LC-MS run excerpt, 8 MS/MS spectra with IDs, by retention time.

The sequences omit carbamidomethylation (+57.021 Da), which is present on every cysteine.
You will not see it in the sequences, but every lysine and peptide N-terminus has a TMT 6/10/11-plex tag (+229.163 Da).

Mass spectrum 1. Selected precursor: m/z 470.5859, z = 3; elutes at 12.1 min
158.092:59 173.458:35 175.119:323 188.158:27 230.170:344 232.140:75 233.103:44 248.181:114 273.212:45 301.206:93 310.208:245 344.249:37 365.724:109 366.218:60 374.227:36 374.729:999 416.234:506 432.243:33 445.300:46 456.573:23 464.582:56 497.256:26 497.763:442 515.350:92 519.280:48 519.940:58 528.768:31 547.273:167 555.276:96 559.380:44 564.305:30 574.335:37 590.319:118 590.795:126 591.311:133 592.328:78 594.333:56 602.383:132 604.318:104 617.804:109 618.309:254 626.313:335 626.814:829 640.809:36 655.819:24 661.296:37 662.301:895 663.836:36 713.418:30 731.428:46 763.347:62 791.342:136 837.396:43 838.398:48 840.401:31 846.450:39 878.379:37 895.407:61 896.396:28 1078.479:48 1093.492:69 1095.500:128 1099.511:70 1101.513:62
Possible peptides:
1. ADMDESKR	very high, 99%
Calculated monoisotopic mass: 1408.7386 Da | Bonds covered: 7 of 7 | Residues the ladder does not order: none
Fragment matches:
  158.09 y1-17
  175.12 y1
  230.17 tag ion
  273.21 a1
  301.21 b1
  310.21 y3^2
  365.72 y4-18^2
  366.22 y4-17^2
  374.73 y4^2
  416.23 b2
  432.24 y5^2
  464.58 precursor-18^3
  497.76 y6^2
  515.35 y2-17
  519.28 a3
  547.27 b3
  555.28 y7^2
  574.34 int. ESK
  602.38 y3-17
  662.30 b4
  731.43 y4-17
  763.35 a5
  791.34 b5
  846.45 y5-17
  878.38 b6

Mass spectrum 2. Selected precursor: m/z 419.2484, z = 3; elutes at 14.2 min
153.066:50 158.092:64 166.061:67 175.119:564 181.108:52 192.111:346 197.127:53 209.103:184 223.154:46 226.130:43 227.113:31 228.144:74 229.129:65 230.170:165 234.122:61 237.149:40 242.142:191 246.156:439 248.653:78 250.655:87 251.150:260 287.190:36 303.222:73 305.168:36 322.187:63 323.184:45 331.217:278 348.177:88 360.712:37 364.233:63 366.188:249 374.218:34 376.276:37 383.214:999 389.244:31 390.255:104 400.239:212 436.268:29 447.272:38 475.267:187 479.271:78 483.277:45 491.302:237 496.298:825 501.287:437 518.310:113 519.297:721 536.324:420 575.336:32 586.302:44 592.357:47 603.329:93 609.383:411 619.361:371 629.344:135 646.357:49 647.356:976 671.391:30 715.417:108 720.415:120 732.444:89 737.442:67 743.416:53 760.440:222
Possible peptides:
1. TSTQLLHAR	very high, 99%
Calculated monoisotopic mass: 1254.7247 Da | Bonds covered: 7 of 8 | Protein's organism: Arabidopsis thaliana | Residues the ladder does not order: S2-T3
Fragment matches:
  158.09 y1-17
  175.12 y1
  181.11 int. HA-28
  192.11 y3^2
  209.10 int. HA
  223.15 int. LH-28
  228.14 y2-18
  229.13 y2-17
  230.17 tag ion
  246.16 y2
  248.65 y4^2
  251.15 int. LH
  303.22 a1
  322.19 int. LHA
  331.22 b1
  360.71 y6-17^2
  364.23 int. LLH
  366.19 y3-17
  383.21 y3
  390.26 a2
  400.24 b2-18
  479.27 y4-17
  491.30 a3
  496.30 y4
  501.29 b3-18
  519.30 b3
  592.36 y5-17
  609.38 y5
  619.36 a4
  629.34 b4-18
  647.36 b4
  720.42 y6-17
  732.44 a5
  737.44 y6
  743.42 b5-17
  760.44 b5

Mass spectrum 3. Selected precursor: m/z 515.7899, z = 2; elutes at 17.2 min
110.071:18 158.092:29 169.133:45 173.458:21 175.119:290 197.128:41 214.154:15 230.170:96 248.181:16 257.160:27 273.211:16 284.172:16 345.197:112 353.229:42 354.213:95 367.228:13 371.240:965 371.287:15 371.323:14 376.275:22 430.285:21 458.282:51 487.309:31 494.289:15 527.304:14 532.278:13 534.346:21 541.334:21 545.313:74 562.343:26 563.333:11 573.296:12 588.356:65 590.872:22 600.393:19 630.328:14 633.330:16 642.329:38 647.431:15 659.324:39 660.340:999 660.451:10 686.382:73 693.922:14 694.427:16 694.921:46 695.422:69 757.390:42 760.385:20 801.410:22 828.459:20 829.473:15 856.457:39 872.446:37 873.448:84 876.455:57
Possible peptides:
1. DLSDPVR	very high, 99%
Calculated monoisotopic mass: 1029.5658 Da | Bonds covered: 6 of 6 | Residues the ladder does not order: none
Fragment matches:
  158.09 y1-17
  169.13 int. PV-28
  175.12 y1
  197.13 int. PV
  230.17 tag ion
  257.16 y2-17
  345.20 b1
  353.23 y3-18
  354.21 y3-17
  371.24 y3
  430.29 a2
  458.28 b2
  527.30 b3-18
  545.31 b3
  573.30 y5
  642.33 b4-18
  660.34 b4
  686.38 y6
  757.39 b5
  856.46 b6

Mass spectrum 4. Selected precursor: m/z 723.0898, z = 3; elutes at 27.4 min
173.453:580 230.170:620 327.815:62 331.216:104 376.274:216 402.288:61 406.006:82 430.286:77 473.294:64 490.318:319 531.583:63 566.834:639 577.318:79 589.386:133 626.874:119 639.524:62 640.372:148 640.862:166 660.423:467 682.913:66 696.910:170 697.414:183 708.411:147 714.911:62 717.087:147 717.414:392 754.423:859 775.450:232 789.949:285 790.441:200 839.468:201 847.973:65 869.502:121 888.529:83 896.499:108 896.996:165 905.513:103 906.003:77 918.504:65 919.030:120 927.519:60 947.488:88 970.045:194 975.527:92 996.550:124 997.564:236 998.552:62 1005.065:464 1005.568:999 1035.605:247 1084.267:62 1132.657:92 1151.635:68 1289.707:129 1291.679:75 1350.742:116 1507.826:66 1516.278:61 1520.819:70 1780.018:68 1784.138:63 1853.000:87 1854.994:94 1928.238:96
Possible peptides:
1. TVTEKDFLDAVNK	very high, 99%
Calculated monoisotopic mass: 2166.2505 Da | Bonds covered: 9 of 12 | Protein's organism: Arabidopsis thaliana | Residues the ladder does not order: T3-D6
Fragment matches:
  230.17 tag ion
  331.22 b1
  376.27 y1
  402.29 a2
  430.29 b2
  473.29 y2-17
  490.32 y2
  566.83 b6^2
  589.39 y3
  640.37 b7^2
  660.42 y4
  696.91 b8^2
  697.41 b8^2 13C
  717.09 precursor-18^3
  717.41 precursor-17^3
  754.42 b9^2
  775.45 y5
  789.95 b10^2
  839.47 b11^2
  869.50 y11^2
  888.53 y6
  896.50 b12^2
  897.00 b12^2 13C
  919.03 y12^2
  1035.61 y7
  1132.66 b6
  1507.83 b9

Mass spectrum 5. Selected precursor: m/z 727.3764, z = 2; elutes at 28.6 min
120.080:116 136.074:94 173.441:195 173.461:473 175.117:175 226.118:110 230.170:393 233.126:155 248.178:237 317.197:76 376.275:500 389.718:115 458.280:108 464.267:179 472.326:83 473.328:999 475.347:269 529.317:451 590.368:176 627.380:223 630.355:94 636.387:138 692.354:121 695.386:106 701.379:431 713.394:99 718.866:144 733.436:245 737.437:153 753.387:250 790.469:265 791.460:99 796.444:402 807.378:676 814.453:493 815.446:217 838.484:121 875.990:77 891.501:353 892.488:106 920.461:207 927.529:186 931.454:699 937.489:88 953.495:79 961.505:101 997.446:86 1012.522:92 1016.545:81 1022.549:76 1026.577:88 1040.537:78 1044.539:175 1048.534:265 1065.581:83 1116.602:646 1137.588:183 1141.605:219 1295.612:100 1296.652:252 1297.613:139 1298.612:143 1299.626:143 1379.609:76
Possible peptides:
1. NIEDIFSSGSR	high, 95%
Calculated monoisotopic mass: 1452.7412 Da | Bonds covered: 6 of 10 | Residues the ladder does not order: N1-I2, E3-D4, S8-S10
Fragment matches:
  120.08 F immonium
  175.12 y1
  701.38 b4
  718.87 precursor-17^2
  753.39 y7
  796.44 b5-18
  814.45 b5
  961.51 b6
  997.45 y9
  1048.53 b7

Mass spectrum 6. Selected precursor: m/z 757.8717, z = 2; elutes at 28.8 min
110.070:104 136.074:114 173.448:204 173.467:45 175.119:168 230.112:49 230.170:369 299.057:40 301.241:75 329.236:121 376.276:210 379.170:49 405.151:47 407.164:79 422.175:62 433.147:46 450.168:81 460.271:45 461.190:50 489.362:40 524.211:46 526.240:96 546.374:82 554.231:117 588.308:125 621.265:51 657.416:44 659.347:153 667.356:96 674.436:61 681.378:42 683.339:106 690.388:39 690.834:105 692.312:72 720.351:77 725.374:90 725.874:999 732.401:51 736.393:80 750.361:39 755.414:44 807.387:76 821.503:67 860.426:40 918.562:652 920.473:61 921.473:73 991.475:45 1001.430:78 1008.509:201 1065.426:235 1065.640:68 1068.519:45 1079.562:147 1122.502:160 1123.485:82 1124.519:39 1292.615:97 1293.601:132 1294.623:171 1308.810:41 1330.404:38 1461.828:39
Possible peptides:
1. VMMESLM(ox)CLR	high, 90%
Calculated monoisotopic mass: 1513.7328 Da | Bonds covered: 6 of 9 | Residues the ladder does not order: M3-E4, M7-L9
Fragment matches:
  175.12 y1
  230.17 tag ion
  301.24 a1
  329.24 b1
  460.27 b2
  720.35 b4
  807.39 b5
  860.43 y7-64
  920.47 b6
  1122.50 y9-64

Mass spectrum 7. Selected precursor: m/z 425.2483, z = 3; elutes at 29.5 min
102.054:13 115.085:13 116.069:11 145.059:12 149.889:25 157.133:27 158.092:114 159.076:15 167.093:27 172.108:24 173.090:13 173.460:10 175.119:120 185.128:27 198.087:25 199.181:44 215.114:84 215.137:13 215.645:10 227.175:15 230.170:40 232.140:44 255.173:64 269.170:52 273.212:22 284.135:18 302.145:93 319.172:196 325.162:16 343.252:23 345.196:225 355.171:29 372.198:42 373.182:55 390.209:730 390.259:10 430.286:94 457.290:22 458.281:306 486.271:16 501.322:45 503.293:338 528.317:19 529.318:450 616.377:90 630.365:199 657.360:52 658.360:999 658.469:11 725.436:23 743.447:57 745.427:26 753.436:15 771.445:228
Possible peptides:
1. DIAELIASGR	very high, 99%
Calculated monoisotopic mass: 1272.7241 Da | Bonds covered: 9 of 9 | Residues the ladder does not order: none
Fragment matches:
  102.05 E immonium
  145.06 int. SG
  157.13 int. IA-28
  158.09 y1-17
  159.08 int. AS
  175.12 y1
  185.13 int. IA
  199.18 int. LI-28
  215.11 y2-17
  227.18 int. LI
  230.17 tag ion
  232.14 y2
  302.15 y3-17
  319.17 y3
  345.20 b1
  372.20 y4-18
  373.18 y4-17
  390.21 y4
  430.29 a2
  458.28 b2
  486.27 y5-17
  501.32 a3
  503.29 y5
  529.32 b3
  616.38 y6
  630.37 a4
  658.36 b4
  743.45 a5
  753.44 b5-18
  771.45 b5

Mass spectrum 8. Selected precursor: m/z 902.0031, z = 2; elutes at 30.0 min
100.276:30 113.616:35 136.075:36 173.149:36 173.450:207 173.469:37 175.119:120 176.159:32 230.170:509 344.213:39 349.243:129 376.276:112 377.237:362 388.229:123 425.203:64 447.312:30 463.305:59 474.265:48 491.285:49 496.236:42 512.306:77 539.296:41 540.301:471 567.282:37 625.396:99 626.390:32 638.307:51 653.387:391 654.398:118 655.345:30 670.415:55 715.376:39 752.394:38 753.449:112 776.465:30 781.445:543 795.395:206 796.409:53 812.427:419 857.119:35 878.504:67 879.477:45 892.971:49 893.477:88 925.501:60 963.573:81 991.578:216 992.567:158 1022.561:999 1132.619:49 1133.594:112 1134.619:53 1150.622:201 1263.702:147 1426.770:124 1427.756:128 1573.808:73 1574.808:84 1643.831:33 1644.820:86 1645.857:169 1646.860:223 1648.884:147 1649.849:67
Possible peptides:
1. FYLQPLPPTEAAAR	very high, 99%
Calculated monoisotopic mass: 1801.9930 Da | Bonds covered: 9 of 13 | Residues the ladder does not order: P8-E10
Fragment matches:
  136.08 Y immonium
  175.12 y1
  230.17 tag ion
  349.24 a1
  377.24 b1
  388.23 y4
  425.20 int. PPTE
  512.31 a2
  540.30 b2
  625.40 a3
  653.39 b3
  715.38 y7
  753.45 a4
  781.45 b4
  795.40 y8-17
  812.43 y8
  878.50 b5
  925.50 y9
  991.58 b6
  1022.56 y10
  1132.62 y11-18
  1133.59 y11-17
  1150.62 y11
  1263.70 y12
  1426.77 y13

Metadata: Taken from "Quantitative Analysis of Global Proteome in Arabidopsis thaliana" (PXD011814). Species sampled: Arabidopsis thaliana. Quantitative proteomics of Arabidopsis thaliana seedlings comparing the gr1 mutant with wild type. Samples were TMT 6-plex labelled, pooled and fractionated by high pH reverse-phase HPLC, so each run is one fraction of the mixed sample. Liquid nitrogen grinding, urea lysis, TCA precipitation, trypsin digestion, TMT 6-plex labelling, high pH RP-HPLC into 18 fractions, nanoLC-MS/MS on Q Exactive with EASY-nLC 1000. The sample: material: seedling. Proteins were proteolysed with trypsin. Instrument = Q Exactive; fragmentation = HCD.